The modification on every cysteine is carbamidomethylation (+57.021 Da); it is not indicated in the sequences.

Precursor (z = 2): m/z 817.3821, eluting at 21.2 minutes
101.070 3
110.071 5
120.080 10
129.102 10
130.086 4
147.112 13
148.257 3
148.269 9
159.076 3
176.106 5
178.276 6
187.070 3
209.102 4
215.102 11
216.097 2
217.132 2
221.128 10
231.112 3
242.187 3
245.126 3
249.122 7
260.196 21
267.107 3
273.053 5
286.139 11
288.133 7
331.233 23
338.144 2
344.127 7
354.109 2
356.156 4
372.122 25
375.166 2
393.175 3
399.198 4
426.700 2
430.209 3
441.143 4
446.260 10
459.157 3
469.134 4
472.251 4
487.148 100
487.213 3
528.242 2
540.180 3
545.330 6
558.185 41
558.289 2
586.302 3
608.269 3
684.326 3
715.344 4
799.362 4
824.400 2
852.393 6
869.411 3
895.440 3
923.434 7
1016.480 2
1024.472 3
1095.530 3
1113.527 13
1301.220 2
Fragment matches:
- 399.198: y(4)
- 528.242: y(5)
- 684.326: y(7)
- 869.411: y(9)
- 1016.480: y(10)
- 1113.527: y(11)
- 249.122: b(2)
- 393.175: b(4)
- 852.393: y(9)-NH3
- 426.700: y(9)-NH3^2
- 1095.530: y(11)-H2O
- 231.112: b(2)-H2O
- 288.133: b(3)-H2O
- 375.166: b(4)-H2O
- 221.128: a(2)
- 101.070: imm Q
- 110.071: imm H
- 120.080: imm F
Suggested sequence: FTGSQPFGQGVEHATA, probability 99%
Chemical formula: C72H104N20O24; Monoisotopic mass: 1632.7532 Da; Precursor error: -2.2 ppm; From protein: Thrombospondin-1 (THBS1, P07996); Location: 624-639; Species: Homo sapiens; Observed mass: 1632.750 Da

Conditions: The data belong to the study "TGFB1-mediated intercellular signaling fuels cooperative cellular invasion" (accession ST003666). Species of origin: Homo sapiens. The proteins were cleaved with trypsin. Mass spectrometer: Thermo Orbitrap Fusion Lumos Tribrid. Fragmentation method: HCD.